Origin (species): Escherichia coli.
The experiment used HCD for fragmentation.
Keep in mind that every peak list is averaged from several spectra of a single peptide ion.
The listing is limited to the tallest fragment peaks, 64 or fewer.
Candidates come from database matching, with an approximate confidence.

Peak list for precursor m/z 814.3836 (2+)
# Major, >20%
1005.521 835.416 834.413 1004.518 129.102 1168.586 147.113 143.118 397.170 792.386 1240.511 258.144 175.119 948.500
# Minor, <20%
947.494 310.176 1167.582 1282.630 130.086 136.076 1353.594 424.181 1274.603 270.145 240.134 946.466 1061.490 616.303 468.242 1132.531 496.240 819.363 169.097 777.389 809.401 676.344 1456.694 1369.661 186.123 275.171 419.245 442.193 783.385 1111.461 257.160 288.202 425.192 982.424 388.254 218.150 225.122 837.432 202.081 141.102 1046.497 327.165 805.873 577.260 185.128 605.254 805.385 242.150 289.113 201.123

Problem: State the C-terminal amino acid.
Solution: Lysine [K].

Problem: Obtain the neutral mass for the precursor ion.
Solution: 1626.753 Da, calculated as (m/z − 1.00728) × 2.

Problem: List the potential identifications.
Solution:
* E[-18.0106]LGDVADHYEELQK, probability 0.99

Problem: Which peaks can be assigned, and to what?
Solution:
| m/z | ion |
|---|---|
| 129.102 | y1-18 |
| 130.086 | y1-17 |
| 136.076 | immonium Y |
| 147.113 | y1 |
| 225.122 | b2 |
| 257.160 | y2-18 |
| 258.144 | y2-17 |
| 275.171 | y2 |
| 388.254 | y3 |
| 397.170 | b4 |
| 468.242 | a5 |
| 496.240 | b5 |
| 616.303 | y10^2 |
| 805.385 | precursor-18^2 |
| 805.873 | precursor-17^2 |
| 809.401 | y6 |
| 819.363 | b8 |
| 946.466 | y7 |
| 982.424 | b9 |
| 1061.490 | y8 |
| 1111.461 | b10 |
| 1132.531 | y9 |
| 1240.511 | b11 |
| 1353.594 | b12 |

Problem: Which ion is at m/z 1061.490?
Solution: The ion y8 accounts for m/z 1061.490: the last 8 residues (DHYEELQK), charge 1+.

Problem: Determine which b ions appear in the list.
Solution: b2, b4, b5, b8, b9, b10, b11 and b12.